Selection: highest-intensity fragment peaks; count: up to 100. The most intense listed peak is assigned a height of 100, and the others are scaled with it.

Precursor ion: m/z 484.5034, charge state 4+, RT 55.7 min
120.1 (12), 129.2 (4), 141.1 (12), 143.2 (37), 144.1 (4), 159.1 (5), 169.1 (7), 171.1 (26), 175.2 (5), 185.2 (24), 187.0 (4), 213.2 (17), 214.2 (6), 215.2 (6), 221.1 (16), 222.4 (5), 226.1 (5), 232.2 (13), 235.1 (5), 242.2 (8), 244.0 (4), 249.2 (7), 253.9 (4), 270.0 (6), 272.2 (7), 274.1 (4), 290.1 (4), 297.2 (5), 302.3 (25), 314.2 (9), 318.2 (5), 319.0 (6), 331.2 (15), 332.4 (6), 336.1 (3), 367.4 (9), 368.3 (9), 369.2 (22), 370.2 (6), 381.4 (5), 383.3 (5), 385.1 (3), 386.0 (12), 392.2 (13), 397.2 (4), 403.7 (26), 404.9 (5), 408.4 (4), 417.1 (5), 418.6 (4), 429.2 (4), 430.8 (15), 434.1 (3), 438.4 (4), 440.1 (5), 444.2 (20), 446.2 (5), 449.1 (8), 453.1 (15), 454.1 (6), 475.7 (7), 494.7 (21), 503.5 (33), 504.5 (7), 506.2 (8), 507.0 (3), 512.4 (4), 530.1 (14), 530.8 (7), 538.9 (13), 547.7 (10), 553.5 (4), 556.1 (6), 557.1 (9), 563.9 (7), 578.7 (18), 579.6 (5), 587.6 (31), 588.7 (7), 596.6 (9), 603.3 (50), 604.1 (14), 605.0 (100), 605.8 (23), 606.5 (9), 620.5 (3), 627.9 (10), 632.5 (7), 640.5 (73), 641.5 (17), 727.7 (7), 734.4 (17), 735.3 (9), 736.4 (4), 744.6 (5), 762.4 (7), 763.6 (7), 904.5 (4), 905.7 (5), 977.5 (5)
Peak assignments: 175.2 y1 +R; 232.2 y2 +G; 369.2 y3 +H; 506.2 y4 +H; 603.3 y5 +P; 302.3 y5++; 734.4 y6 +M; 904.5 y8 +GI; 453.1 y8++; 503.5 y9++ +T; 538.9 y10++ +A; 587.6 y11++ +P; 392.2 y11+++; 213.2 b2 +IV; 314.2 b3 +T; 762.4 b7; 185.2 a2 or y3++; 120.1 imm(F); 370.2 y3 13C; 604.1 y5 13C; 735.3 y6 13C
Ranking:
1. IVTFSVDPATGIMPHHGR - 99%
Modified residues: none
Monoisotopic mass: 1933.9833 Da
Intensity explained: 30%
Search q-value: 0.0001
Protein match: Succinate--CoA ligase [ADP-forming] subunit beta (sucC, A0A1S1P7B2)
Location: 154-171
Protein's organism: Methylorubrum extorquens

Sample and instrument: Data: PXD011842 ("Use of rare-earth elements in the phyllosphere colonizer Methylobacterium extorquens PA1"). Taxonomy: Methylorubrum extorquens PA1. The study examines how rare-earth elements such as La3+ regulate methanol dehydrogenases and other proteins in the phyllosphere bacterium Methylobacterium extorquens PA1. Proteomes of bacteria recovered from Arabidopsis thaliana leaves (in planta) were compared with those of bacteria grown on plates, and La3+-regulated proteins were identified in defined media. The sample: strain: PA1; material: bacterial cells. Digestion was done with trypsin. Which instrument and fragmentation? Orbitrap Fusion and HCD. MS2 resolution: low (0.5 m/z tolerance).